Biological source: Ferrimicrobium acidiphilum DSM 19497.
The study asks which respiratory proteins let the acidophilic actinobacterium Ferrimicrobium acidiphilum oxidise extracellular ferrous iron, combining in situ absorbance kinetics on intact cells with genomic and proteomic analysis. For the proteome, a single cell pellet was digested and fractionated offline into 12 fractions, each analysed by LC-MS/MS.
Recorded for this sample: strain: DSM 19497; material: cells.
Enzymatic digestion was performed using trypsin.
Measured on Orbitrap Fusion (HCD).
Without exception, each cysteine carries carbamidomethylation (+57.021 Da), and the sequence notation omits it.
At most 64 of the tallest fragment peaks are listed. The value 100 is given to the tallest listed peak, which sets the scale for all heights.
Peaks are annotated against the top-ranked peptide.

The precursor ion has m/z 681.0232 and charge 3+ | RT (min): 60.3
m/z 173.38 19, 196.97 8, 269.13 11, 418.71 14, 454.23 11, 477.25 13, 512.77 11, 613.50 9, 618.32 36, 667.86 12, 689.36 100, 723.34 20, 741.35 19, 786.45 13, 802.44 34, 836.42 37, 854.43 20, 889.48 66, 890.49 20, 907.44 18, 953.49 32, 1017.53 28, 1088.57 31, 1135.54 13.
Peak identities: 618.32 (y5), 689.36 (y6), 802.44 (y7), 889.48 (y8), 1017.53 (y9), 1088.57 (y10), 454.23 (b4), 741.35 (b7), 854.43 (b8), 953.49 (b9), 836.42 (b8-H2O)
Leading candidate: NPELDATLVAQSIADQISR [secure]
Modified residues: none; Formula: C86H145N25O32; Calculated mass: 2040.0487 Da; Backbone bonds with an ion: 9 of 18; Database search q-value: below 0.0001; Source protein: Small ribosomal subunit protein uS3 (rpsC, A0A0D8FWT4); Residues: 108-126; Organism: Ferrimicrobium acidiphilum; Observed mass: 2040.048 Da